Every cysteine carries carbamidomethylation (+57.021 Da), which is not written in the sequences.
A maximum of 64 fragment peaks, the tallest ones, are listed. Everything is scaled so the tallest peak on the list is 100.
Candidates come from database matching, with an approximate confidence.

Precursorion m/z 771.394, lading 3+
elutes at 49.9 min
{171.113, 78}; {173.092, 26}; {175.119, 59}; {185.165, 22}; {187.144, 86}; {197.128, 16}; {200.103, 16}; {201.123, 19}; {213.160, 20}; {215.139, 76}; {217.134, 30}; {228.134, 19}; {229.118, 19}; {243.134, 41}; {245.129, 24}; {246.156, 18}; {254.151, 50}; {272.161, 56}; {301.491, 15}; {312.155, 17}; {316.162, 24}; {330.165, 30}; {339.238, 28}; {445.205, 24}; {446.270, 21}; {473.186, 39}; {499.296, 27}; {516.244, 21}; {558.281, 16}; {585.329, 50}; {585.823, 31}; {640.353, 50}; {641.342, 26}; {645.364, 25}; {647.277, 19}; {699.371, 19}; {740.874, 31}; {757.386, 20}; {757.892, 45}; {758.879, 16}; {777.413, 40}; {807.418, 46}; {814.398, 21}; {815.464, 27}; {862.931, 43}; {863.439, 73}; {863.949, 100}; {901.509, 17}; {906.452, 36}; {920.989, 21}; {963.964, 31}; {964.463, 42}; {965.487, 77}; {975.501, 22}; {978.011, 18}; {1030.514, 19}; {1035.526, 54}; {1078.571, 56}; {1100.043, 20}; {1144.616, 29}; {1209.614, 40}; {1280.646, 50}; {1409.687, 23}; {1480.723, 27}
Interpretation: IEDDILVTEDGN[Deamidated]RNLSAALPR
Conf.: 0.75
Competing matches: IEDDILVTEDGNRN[Deamidated]LSAALPR 0.10; none of these 0.15
The fragments leave the site open.
Peak assignments under the best match:
175.119	y1 +R
499.296	y9^2+
585.329	y11^2+ +GN[Deamidated]
757.892	y14^2+ +TED
807.418	y15^2+ +V
863.949	y16^2+ +L
978.011	y18^2+ +DI
1035.526	y19^2+ +D
1100.043	y20^2+ +E
243.134	b2 +IE
473.186	b4 +DD
964.463	b18^2+
215.139	a2
330.165	a3
254.151	internal LSA-H2O
272.161	internal LSA

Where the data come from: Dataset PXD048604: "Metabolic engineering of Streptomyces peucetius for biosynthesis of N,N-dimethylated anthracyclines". The sample was sourced from Streptomyces peucetius subsp. caesius. Proteolytic enzyme: trypsin. The peptide ions were fragmented by HCD; the mass spectrometer was Q Exactive HF.